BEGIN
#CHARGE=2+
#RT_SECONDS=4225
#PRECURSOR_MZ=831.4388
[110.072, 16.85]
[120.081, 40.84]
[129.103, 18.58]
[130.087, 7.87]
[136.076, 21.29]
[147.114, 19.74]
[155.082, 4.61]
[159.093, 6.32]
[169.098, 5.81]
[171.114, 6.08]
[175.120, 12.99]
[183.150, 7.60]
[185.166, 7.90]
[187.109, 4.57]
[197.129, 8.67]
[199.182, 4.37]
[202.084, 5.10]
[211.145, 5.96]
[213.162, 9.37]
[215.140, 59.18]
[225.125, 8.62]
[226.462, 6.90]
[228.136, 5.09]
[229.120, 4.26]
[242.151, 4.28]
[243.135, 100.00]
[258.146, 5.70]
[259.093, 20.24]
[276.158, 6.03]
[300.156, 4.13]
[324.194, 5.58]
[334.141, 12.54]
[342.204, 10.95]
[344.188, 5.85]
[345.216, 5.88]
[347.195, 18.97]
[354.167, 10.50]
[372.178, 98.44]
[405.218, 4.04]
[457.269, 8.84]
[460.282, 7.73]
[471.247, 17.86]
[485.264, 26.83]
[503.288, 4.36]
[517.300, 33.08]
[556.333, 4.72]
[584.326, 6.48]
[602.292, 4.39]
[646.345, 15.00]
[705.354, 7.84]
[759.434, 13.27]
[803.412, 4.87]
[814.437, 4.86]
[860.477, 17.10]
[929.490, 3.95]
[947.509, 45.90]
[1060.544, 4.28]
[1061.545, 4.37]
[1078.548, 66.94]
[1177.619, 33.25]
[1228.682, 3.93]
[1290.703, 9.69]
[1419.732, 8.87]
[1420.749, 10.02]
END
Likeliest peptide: IEELVMSTLEGLAEK - 99%
Molecular formula: C72H124N16O26S; Theoretical neutral mass: 1660.8593 Da; Precursor error: +2.2 ppm; Residues whose order the peaks leave open: I1-E2
Marked peaks: y1 147.114; y2 276.158; y3 347.195; y4 460.282; y5 517.300; y6 646.345; y7 759.434; y8 860.477; y9 947.509; y10 1078.548; y11 1177.619; y12 1290.703; b2 243.135; b3 372.178; b4 485.264; b5 584.326; y1-H2O 129.103; y1-NH3 130.087; y2-H2O 258.146; y9-H2O 929.490; y10-H2O 1060.544; b2-H2O 225.125; b3-H2O 354.167; a2 215.140; a4 457.269; a5 556.333; int. GL 171.114; int. LV-CO 185.166; int. LV 213.162; int. GLA 242.151; int. EE 259.093; int. LEG 300.156; int. ELV-H2O 324.194; int. ELV 342.204; int. EELV 471.247; y10-H2O iso1 1061.545

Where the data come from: The proteins were cleaved with trypsin. Fragmentation type: HCD.